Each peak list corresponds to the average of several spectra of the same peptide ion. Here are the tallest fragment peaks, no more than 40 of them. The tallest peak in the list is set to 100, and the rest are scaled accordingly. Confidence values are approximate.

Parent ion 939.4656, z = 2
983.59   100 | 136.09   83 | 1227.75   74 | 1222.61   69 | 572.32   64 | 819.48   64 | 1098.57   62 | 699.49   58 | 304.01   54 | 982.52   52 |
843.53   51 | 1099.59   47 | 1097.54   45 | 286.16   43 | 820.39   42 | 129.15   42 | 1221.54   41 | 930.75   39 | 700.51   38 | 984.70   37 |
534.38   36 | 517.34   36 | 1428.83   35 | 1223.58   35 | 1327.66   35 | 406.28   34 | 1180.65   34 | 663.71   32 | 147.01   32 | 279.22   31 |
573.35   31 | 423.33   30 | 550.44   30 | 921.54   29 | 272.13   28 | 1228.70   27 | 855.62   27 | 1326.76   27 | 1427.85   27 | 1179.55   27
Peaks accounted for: y1-H2O at 129.15; y1 at 147.01; b3-H2O at 286.16; b3 at 304.01; y4 at 406.28; a4 at 423.33; b5-H2O at 534.38; y7 at 699.49; y8 at 855.62; prec-H2O++ at 930.75; y9 at 983.59; y9 M+1 at 984.70; y10 at 1098.57; y10 M+1 at 1099.59; b10 at 1179.55; y11 at 1227.75; y11 M+1 at 1228.70; y12 at 1326.76; y13 at 1427.85
Suggested sequence: TSDFTVEDQRPPVSTAK 99%
Chemical formula: C80H128N22O30
Calculated monoisotopic mass: 1876.9167 Da
Cleavages seen: 10 of 16
Order not shown by the fragments: T1-D3, P11-V13, S14-A16

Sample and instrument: Taxonomy: Zea mays. The spectra were recorded with HCD fragmentation. The fragment scans are low resolution (about ±0.5 m/z).